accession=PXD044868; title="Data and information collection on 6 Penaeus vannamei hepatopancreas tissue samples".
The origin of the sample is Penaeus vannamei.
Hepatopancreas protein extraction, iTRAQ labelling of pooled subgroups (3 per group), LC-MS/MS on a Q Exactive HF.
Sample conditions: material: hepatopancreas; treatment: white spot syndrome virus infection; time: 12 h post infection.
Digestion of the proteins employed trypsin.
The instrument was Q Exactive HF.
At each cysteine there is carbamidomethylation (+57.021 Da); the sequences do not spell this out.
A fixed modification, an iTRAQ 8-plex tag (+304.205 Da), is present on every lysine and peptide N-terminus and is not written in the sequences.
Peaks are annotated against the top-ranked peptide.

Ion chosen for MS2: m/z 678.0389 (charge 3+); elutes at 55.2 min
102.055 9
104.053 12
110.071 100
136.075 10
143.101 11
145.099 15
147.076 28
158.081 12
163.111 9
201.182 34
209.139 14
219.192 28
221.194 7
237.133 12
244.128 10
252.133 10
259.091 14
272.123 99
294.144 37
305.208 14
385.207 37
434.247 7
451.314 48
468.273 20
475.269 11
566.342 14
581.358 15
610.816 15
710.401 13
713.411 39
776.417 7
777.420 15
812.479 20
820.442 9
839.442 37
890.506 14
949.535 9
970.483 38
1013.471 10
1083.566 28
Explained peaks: {"451.31": "y1", "566.34": "y2", "713.41": "y3", "812.48": "y4", "949.54": "y5", "475.27": "y5^2+", "468.27": "b1", "581.36": "b2", "710.40": "b3", "839.44": "b4", "970.48": "b5", "1083.57": "b6", "610.82": "b7^2+", "209.14": "internal-HV-CO", "237.13": "internal-HV", "259.09": "internal-EE", "102.06": "immonium E", "104.05": "immonium M", "110.07": "immonium H", "136.08": "immonium Y"}
Candidate: YIEEMIHVFDK
Probability correct: 0.99
Modifications: only the fixed ones
Molecular formula: C80[13C]14H146N20[15N]2O25S
Calculated mass: 2031.0961 Da
Cleavages seen: 10 of 10
From protein: Protein kinase C and casein kinase substrate in neurons protein 2 (C7M84_007727, A0A3R7M5X2)
Residues: 221-231
Taxon: Penaeus vannamei
Observed mass: 2031.095 Da
Order not shown by the fragments: none